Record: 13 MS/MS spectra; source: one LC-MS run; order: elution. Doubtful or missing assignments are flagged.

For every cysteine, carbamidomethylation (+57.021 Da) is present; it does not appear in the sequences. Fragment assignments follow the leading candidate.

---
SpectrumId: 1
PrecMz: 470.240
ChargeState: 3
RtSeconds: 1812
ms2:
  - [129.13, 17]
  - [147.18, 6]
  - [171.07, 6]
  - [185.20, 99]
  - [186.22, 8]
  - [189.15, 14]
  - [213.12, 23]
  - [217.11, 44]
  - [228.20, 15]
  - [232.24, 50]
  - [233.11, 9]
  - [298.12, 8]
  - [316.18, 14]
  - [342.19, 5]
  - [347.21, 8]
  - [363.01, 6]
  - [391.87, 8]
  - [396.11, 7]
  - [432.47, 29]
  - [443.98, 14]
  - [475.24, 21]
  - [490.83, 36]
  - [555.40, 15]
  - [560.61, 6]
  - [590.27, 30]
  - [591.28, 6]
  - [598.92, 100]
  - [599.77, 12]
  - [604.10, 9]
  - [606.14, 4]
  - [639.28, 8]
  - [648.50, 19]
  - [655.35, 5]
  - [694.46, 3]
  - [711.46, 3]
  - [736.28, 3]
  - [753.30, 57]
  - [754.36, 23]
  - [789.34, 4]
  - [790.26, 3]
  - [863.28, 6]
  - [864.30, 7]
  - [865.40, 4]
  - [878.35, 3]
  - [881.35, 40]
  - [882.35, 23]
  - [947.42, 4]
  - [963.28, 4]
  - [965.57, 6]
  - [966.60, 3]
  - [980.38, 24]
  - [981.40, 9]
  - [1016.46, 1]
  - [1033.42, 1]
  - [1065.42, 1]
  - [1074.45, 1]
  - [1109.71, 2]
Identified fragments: y2 at 232.24, y3 at 347.21, y4 at 475.24, y5 at 590.27, y6 at 753.30, y7 at 881.35, y8 at 980.38, y8++ at 490.83, y9++ at 555.40, y10++ at 598.92, y11++ at 648.50, b2 at 213.12, y6-NH3 at 736.28, y7-NH3 at 864.30, a2 at 185.20, y11-H2O++ or b6-NH3 at 639.28, y5 isotope at 591.28, y6 isotope at 754.36, y7-NH3 isotope at 865.40, y7 isotope at 882.35, y8 isotope at 981.40
Match: LVSEVQYDKDGR (0.99)

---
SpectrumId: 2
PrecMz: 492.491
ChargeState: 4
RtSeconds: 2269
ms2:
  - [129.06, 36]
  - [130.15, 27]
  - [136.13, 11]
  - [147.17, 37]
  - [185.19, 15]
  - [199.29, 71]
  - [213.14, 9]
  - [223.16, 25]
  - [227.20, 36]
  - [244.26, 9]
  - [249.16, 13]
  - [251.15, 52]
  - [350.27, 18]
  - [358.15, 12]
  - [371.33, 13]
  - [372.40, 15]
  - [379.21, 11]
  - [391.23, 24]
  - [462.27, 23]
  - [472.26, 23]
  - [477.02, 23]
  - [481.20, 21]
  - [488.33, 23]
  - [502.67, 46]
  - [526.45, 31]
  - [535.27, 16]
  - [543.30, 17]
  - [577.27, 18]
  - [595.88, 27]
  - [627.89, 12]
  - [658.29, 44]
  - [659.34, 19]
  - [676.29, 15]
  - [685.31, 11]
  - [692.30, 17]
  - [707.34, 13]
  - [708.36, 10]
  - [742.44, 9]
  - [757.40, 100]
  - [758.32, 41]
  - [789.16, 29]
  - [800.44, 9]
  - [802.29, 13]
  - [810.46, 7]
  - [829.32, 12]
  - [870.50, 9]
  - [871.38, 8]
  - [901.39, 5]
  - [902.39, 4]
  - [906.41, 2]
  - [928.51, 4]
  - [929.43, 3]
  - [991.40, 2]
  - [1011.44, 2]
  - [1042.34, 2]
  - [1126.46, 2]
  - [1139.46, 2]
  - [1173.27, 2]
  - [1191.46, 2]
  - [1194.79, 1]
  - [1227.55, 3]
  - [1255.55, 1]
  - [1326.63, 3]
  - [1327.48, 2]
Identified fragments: y1 at 147.17, y3 at 391.23, y4 at 462.27, y5 at 577.27, y6 at 692.30, y7 at 829.32, y8 at 928.51, y10++ at 595.88, b2 at 251.15, b3 at 350.27, b5 at 535.27, b13+++ at 502.67, b14++ at 789.16, b14+++ at 526.45, y1-H2O at 129.06, y14-H2O++ at 800.44, a2 at 223.16, prec-H2O++++ at 488.33
Match: HLVANNKDM[Oxidation]VHDDAPFK (0.95) or HLVSNNKDMVHDDAPFK (0.05)
More than one peptide fits the precursor and some of the fragments.

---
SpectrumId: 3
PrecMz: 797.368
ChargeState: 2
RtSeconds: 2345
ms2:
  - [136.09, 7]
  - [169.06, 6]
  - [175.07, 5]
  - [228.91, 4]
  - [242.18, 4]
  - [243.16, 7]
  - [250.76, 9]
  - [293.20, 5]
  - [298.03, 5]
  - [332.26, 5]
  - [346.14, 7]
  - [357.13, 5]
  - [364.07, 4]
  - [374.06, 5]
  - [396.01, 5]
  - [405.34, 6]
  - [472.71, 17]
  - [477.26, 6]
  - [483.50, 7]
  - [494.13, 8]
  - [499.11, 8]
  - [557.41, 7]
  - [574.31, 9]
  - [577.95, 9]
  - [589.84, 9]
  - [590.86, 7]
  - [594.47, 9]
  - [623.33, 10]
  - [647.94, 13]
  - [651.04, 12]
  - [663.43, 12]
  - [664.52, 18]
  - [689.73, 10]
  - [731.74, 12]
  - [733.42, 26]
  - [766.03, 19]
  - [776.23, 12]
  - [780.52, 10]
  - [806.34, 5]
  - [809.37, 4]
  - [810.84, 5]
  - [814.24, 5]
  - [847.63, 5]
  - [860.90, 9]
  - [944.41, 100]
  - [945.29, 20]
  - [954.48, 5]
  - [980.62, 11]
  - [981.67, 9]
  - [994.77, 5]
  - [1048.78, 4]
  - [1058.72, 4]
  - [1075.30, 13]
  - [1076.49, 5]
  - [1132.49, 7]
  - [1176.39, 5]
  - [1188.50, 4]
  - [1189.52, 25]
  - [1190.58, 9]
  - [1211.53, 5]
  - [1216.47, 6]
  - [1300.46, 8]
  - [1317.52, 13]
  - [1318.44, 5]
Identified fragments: y1 at 175.07, y3 at 374.06, y8 at 776.23, y10 at 944.41, y10++ at 472.71, y13 at 1189.52, y14 at 1317.52, y3-NH3 at 357.13, y14-NH3 at 1300.46, y11 or b11-NH3 at 1075.30, immonium Y at 136.09, y10 isotope at 945.29, y13 isotope at 1190.58, y14 isotope at 1318.44
Match: LYQGGMPAGGCGAQAR (0.99)

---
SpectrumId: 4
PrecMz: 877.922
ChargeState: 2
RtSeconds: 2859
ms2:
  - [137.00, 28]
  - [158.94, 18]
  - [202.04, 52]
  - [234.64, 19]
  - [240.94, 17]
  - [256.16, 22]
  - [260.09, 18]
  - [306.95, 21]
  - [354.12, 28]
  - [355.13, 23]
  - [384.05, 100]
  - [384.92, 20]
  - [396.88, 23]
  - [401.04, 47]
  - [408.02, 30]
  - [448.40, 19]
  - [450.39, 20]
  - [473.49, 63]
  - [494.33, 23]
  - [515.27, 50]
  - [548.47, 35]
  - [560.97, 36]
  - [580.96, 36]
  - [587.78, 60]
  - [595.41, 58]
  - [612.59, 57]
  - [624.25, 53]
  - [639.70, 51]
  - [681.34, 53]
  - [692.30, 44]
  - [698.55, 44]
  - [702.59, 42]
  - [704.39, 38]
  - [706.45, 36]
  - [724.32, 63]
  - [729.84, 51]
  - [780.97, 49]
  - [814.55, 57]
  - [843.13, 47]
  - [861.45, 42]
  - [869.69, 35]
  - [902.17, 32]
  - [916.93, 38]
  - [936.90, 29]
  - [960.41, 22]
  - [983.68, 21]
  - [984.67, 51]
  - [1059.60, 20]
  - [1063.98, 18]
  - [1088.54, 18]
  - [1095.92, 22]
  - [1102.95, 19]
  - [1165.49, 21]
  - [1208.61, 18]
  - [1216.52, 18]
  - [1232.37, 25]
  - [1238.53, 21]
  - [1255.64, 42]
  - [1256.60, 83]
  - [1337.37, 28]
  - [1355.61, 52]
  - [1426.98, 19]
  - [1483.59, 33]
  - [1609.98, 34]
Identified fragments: y2 at 260.09, y5 at 595.41, y6 at 724.32, y9++ at 548.47, y10 at 1255.64, b2 at 202.04, b5 at 401.04, y10-NH3 at 1238.53, b3-NH3 at 256.16, b5-NH3 at 384.05, prec-NH3++ at 869.69, b5-NH3 isotope at 384.92
Match: SNAGAVCIEEEPTHLK (0.99)

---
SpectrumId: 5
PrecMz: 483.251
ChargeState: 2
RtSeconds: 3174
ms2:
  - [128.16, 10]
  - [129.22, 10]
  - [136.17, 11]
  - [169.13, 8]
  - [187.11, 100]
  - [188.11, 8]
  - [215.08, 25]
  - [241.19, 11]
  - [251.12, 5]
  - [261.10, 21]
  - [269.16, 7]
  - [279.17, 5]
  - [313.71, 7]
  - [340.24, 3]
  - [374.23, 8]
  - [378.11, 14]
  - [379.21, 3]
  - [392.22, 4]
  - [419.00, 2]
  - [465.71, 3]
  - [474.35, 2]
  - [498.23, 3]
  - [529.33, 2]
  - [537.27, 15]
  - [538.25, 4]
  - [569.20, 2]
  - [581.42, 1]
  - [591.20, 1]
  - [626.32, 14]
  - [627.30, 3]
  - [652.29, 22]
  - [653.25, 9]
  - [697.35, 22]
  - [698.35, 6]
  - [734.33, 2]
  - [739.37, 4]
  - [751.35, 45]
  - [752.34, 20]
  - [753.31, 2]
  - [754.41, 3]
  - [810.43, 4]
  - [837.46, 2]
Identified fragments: y2 at 261.10, y3 at 374.23, y4 at 537.27, y4++ at 269.16, y5 at 652.29, y6 at 751.35, b2 at 215.08, y6-NH3 at 734.33, a2 at 187.11, prec-H2O++ at 474.35, immonium Y at 136.17, y4 isotope at 538.25, y5 isotope at 653.25, y6 isotope at 752.34
Match: DVVDYINK (0.99)

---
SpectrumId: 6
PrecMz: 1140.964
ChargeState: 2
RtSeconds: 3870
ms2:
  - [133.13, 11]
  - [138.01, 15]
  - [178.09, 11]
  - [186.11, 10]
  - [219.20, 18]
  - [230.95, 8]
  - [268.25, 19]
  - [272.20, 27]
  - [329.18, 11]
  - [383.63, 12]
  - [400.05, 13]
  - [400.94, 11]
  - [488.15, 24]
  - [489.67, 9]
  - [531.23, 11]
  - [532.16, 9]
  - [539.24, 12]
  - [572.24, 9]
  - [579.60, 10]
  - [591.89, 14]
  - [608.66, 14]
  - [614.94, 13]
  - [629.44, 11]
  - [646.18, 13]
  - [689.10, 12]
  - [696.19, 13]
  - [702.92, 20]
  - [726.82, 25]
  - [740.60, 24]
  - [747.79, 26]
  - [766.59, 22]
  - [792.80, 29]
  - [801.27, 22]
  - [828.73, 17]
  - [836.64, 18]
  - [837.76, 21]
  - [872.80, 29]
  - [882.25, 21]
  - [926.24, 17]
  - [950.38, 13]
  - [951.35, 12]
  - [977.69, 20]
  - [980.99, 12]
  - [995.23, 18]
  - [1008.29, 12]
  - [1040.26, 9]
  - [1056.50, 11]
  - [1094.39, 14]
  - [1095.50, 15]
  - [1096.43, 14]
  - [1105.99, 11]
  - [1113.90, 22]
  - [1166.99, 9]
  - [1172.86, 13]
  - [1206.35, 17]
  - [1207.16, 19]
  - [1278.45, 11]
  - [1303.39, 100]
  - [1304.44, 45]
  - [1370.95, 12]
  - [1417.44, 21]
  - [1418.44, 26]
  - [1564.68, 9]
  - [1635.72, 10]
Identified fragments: y2 at 272.20, y4 at 488.15, y10 at 1206.35, y11 at 1303.39, y12 at 1417.44, b6 at 646.18, a9 at 950.38, y11 isotope at 1304.44
Match: VSVCAEAFNPDDDEEDSEPR (0.90)

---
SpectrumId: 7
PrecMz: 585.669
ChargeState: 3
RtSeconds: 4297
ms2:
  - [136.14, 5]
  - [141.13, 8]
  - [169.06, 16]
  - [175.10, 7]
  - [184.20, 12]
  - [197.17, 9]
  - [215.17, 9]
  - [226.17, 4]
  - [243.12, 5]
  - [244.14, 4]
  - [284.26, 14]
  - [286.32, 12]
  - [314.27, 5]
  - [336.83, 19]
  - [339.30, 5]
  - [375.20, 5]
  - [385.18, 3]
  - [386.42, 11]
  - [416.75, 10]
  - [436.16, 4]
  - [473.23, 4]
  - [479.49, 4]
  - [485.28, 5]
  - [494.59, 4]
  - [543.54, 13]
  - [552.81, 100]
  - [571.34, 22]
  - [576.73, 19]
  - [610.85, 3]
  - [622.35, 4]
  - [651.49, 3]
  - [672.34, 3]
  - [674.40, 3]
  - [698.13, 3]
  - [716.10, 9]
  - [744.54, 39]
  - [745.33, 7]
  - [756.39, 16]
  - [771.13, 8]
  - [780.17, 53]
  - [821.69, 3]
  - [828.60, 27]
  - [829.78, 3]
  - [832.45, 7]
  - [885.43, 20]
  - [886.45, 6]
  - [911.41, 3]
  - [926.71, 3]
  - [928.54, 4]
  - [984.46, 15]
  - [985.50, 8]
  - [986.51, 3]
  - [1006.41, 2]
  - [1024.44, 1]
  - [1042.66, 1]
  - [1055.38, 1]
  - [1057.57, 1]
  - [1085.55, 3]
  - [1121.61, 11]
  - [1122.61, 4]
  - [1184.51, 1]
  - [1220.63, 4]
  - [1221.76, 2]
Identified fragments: y1 at 175.10, y3 at 375.20, y5 at 571.34, y5++ at 286.32, y7 at 756.39, y8 at 885.43, y9 at 984.46, y10 at 1121.61, y11 at 1220.63, y11++ at 610.85, y13++ at 716.10, y14++ at 744.54, y15++ at 780.17, y16++ at 828.60, y16+++ at 552.81, b2 at 197.17, b8++ at 386.42, b12 at 1184.51, y15-H2O++ at 771.13, a2 at 169.06, y8 isotope at 886.45, y9 isotope at 985.50, y10 isotope at 1122.61, y11 isotope at 1221.76
Match: VPAGPLVHVEGQPVSIR (0.99)

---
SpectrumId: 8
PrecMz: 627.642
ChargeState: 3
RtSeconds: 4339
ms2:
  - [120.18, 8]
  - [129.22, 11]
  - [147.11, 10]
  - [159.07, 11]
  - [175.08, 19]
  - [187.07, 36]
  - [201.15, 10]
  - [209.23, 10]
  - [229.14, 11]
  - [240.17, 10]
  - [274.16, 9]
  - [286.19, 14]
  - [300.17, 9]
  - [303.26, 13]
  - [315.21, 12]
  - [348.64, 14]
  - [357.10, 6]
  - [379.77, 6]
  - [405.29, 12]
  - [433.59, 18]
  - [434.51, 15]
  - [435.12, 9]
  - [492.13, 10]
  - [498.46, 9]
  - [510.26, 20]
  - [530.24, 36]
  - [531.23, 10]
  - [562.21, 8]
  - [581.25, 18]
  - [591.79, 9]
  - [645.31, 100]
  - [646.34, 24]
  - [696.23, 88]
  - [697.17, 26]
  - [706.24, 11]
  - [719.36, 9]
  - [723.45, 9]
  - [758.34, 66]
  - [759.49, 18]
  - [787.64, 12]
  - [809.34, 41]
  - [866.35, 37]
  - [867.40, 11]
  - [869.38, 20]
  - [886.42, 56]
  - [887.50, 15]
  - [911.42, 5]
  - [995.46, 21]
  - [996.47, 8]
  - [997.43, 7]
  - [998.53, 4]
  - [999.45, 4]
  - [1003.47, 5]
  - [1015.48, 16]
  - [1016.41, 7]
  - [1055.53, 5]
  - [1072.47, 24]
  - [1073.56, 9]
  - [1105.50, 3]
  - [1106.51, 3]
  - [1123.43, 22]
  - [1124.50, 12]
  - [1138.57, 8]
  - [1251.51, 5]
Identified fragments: y1 at 175.08, y2 at 303.26, y4 at 530.24, y5 at 645.31, y6 at 758.34, y6++ at 379.77, y7 at 886.42, y8 at 1015.48, y9 at 1072.47, b5 at 510.26, b6 at 581.25, b7 at 696.23, b7++ at 348.64, b8 at 809.34, b8++ at 405.29, b9 at 866.35, b9++ at 433.59, b10 at 995.46, b10++ at 498.46, b11 at 1123.43, b11++ at 562.21, y2-NH3 at 286.19, y7-NH3 at 869.38, y9-NH3 at 1055.53, b5-H2O at 492.13, b11-H2O at 1105.50, y4 isotope at 531.23, y5 isotope at 646.34, b7 isotope at 697.17, y6 isotope at 759.49, b9 isotope at 867.40, y7 isotope at 887.50, b10 isotope at 996.47, y8 isotope at 1016.41, y9 isotope at 1073.56, b11-H2O isotope at 1106.51, b11 isotope at 1124.50
Match: HADSVADLGEQIDNLQR (0.99)

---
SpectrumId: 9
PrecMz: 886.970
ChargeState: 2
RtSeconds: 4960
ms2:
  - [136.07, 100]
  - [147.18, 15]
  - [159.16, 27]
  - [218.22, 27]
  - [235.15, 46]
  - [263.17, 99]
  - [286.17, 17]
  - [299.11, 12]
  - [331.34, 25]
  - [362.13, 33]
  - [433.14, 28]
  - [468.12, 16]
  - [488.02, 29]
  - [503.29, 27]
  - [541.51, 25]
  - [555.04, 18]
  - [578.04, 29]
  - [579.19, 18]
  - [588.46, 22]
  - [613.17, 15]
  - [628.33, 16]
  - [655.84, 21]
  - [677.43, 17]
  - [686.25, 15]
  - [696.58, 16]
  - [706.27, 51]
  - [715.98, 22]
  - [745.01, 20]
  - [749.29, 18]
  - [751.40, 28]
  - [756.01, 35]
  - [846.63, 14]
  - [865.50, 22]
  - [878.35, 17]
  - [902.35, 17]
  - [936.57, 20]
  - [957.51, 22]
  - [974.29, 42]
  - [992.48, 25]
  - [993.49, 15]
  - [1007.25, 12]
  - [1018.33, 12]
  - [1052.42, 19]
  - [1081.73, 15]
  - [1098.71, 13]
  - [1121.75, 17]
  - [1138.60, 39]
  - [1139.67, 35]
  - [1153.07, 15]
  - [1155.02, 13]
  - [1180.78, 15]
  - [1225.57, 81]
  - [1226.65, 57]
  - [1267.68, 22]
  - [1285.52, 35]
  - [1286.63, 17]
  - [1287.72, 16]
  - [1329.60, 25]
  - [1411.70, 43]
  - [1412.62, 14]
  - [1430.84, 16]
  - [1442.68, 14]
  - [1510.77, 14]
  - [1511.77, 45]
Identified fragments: y1 at 147.18, y2 at 218.22, y3 at 331.34, y7 at 751.40, y8 at 865.50, y9 at 936.57, y11 at 1138.60, y12 at 1225.57, y13 at 1411.70, y13++ at 706.27, y14 at 1510.77, y14++ at 756.01, b2 at 263.17, b3 at 362.13, b12 at 1329.60, b13 at 1442.68, a2 at 235.15, immonium W at 159.16, y11 isotope at 1139.67, y12 isotope at 1226.65, y13 isotope at 1412.62
Match: YVVWSSDANHVALLAK (0.99)

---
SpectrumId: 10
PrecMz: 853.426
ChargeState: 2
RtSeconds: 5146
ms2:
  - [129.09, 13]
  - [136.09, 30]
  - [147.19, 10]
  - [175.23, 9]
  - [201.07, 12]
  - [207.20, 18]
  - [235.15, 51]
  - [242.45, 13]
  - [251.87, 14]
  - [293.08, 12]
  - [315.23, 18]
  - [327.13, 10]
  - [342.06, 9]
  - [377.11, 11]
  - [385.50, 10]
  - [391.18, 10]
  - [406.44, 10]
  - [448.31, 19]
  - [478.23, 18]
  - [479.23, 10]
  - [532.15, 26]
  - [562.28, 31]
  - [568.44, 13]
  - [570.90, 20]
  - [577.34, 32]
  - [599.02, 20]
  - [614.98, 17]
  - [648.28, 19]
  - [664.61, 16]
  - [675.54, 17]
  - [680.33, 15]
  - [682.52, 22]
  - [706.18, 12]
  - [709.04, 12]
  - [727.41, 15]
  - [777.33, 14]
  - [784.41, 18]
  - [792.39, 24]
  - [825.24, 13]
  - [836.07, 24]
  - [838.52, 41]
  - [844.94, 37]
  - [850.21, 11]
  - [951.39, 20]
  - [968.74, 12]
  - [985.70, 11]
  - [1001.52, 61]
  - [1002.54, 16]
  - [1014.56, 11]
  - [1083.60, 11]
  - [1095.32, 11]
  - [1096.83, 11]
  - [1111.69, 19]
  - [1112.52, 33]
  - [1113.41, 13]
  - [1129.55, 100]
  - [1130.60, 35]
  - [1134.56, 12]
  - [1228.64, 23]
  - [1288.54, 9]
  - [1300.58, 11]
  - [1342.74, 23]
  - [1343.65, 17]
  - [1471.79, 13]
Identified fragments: y1 at 147.19, y4 at 448.31, y5 at 562.28, y6 at 675.54, y7 at 838.52, y8 at 1001.52, y9 at 1129.55, y10 at 1228.64, y10++ at 614.98, y11 at 1342.74, y12 at 1471.79, b2 at 235.15, b4 at 478.23, b5 at 577.34, y1-H2O at 129.09, a2 at 207.20, y8 isotope at 1002.54, y9 isotope at 1130.60, y11 isotope at 1343.65
Match: YAENVQYYINSTLK (0.99)

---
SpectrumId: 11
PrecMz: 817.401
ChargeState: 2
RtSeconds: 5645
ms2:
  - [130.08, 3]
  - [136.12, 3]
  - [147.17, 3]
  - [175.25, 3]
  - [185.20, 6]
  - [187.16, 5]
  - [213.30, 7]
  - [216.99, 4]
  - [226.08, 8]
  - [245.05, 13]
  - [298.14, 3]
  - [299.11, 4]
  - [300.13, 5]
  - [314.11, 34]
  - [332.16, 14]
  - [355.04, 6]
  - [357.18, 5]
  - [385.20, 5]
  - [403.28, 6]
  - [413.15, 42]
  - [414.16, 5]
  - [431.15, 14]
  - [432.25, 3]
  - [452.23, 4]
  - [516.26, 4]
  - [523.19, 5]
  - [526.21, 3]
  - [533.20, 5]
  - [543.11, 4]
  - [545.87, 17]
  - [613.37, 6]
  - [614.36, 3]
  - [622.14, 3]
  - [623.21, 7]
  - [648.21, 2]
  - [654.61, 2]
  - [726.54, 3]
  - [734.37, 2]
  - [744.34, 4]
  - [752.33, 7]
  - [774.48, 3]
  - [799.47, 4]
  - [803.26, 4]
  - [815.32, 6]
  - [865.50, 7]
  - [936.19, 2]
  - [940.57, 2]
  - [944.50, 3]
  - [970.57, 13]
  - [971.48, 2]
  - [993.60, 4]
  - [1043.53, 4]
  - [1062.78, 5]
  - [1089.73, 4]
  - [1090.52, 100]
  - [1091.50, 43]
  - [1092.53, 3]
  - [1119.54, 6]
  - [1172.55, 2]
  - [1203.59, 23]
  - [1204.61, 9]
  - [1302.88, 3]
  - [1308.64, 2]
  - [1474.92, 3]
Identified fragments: y1 at 147.17, y9 at 1090.52, y9++ at 545.87, y10 at 1203.59, b2 at 245.05, b3 at 332.16, b4 at 431.15, y1-NH3 at 130.08, y6-H2O at 734.37, b3-H2O at 314.11, b4-H2O at 413.15, b5-H2O at 526.21, a2 at 216.99, a4 at 403.28, a5 at 516.26, a6 at 613.37, b4 isotope at 432.25, y9 isotope at 1091.50, y10 isotope at 1204.61
Match: DESVIPQIEFEAEK (0.99)

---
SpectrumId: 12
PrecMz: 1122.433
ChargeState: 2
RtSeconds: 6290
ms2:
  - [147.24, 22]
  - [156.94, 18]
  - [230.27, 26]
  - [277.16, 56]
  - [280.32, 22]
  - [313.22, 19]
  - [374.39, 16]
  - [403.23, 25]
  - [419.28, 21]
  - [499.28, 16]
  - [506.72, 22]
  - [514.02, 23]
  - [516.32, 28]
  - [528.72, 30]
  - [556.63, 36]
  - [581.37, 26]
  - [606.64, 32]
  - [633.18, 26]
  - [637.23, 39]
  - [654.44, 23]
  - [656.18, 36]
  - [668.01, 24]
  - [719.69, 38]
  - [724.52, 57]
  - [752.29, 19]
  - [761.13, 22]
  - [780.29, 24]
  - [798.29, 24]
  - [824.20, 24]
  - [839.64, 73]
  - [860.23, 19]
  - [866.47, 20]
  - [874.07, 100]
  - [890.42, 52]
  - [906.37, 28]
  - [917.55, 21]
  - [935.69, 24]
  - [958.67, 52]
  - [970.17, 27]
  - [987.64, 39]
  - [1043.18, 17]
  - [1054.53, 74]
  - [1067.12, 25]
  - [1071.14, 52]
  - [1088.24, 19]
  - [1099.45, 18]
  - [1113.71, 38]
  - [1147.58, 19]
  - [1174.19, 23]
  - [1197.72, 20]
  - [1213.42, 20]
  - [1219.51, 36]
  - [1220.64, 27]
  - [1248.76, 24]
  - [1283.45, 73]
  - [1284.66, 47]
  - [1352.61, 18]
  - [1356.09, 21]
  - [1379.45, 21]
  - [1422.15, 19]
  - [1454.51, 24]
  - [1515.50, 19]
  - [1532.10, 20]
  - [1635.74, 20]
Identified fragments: y1 at 147.24, y5 at 637.23, y9 at 1099.45, y11 at 1283.45, b2 at 277.16, b6 at 798.29, b6-H2O at 780.29, prec-H2O++ at 1113.71
Match: FEMCDDYPSLM[Oxidation]AMGWCSK (0.80) or FEMCDDYPSLMAM[Oxidation]GWCSK (0.05)
The peaks do not settle the modification site.

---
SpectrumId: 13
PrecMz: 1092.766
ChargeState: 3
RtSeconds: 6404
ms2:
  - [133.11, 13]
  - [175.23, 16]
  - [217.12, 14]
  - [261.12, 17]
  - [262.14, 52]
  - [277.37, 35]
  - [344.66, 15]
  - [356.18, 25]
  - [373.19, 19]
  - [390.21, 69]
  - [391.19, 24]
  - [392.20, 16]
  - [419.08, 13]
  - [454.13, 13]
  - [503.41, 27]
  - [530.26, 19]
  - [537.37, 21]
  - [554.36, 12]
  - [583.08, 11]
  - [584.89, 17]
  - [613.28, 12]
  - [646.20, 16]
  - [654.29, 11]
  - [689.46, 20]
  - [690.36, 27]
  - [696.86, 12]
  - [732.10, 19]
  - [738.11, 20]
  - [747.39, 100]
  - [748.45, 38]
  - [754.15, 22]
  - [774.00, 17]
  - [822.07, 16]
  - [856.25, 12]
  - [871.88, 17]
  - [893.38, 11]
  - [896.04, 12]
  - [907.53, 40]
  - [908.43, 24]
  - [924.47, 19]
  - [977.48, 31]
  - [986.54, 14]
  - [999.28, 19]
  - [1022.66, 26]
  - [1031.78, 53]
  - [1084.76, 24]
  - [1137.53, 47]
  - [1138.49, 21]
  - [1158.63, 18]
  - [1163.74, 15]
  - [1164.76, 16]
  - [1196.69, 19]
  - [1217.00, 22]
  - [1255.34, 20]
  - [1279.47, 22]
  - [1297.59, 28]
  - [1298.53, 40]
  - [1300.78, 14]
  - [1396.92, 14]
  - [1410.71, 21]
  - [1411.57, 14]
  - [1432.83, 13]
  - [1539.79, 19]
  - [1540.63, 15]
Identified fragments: y1 at 175.23, y2 at 262.14, y3 at 390.21, y4 at 503.41, y6 at 747.39, y7 at 907.53, y8 at 1022.66, y9 at 1137.53, y10 at 1297.59, y11 at 1410.71, y12 at 1539.79, b2 at 261.12, y3-NH3 at 373.19, y10-H2O at 1279.47, y19-H2O++ at 1196.69, b3-H2O at 356.18, y3 isotope at 391.19, y6 isotope at 748.45, y7 isotope at 908.43, y9 isotope at 1138.49, y11 isotope at 1411.57, y12 isotope at 1540.63
Match: MELFEGCNYTGQCM[Oxidation]ELCDDCPFLQSR (0.75) or M[Oxidation]ELFEGCNYTGQCMELCDDCPFLQSR (0.15)
The peaks do not settle the modification site.

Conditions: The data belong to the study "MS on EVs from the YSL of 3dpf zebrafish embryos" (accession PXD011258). The sample comes from Danio rerio. The study characterises extracellular vesicles (exosomes) in zebrafish using CD63-pHluorin as a marker. EVs from cultured zebrafish fibroblasts were profiled first. Then EVs from dissociated 3 dpf embryos expressing CD63-pHluorin in the yolk syncytial layer were enriched by GFP-trap and compared with a background pull-down from non-expressing control embryos. Sample conditions: material: extracellular vesicles. Digestion: trypsin. Spectra from LTQ Orbitrap, fragmentation method HCD. Fragment tolerance: 0.5 m/z.